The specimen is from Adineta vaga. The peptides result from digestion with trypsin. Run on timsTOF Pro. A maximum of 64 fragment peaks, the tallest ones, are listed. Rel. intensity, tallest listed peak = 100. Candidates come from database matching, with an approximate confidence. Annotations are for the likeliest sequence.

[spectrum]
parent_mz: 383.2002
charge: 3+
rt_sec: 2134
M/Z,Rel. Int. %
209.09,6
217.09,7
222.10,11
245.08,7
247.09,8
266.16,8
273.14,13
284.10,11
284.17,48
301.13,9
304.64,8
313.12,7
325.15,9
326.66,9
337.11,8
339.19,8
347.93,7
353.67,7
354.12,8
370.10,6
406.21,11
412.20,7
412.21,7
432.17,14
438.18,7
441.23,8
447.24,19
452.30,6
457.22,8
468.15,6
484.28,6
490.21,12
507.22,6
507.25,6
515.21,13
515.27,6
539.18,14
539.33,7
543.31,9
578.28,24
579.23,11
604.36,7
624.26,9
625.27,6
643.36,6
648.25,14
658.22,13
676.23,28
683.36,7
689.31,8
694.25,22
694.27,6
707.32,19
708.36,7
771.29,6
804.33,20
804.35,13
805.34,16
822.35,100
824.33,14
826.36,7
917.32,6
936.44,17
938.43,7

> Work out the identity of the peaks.
284.17: y2; 447.24: y3; 578.28: y4; 707.32: y5; 822.35: y6; 689.31: y5-H2O; 432.17: int MYH; 539.18: int DEMY

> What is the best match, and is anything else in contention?
IVLDEMYHK
How sure: secure
Lower-ranked matches: none found

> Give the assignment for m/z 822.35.
m/z 822.35 is labelled y6, which refers to the last 6 residues (DEMYHK), charge 1+.